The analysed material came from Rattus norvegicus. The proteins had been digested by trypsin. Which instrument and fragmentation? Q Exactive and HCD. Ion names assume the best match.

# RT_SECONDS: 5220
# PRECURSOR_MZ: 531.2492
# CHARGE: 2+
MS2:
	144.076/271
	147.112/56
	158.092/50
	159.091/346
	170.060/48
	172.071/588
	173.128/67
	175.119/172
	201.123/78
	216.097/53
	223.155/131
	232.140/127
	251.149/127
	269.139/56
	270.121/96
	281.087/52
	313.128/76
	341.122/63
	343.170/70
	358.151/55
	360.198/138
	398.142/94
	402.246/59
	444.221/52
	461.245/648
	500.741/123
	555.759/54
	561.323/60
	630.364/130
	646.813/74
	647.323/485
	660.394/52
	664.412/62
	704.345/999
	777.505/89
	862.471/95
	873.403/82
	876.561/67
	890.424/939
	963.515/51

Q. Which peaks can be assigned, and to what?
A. a_1 = 144.076; y_1-NH3 = 158.092; W immonium = 159.091; b_1 = 172.071; y_1 = 175.119; y_2 = 232.140; b_2-NH3 = 341.122; y_3-NH3 = 343.170; b_2 = 358.151; y_3 = 360.198; b_3-NH3 = 398.142; y_4-NH3 = 444.221; y_4 = 461.245; y_5 = 647.323; y_6 = 704.345; y_7-NH3 = 873.403; y_7 = 890.424

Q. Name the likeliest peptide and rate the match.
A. {"[Carbamyl]-QWGWTQGR": "90%"}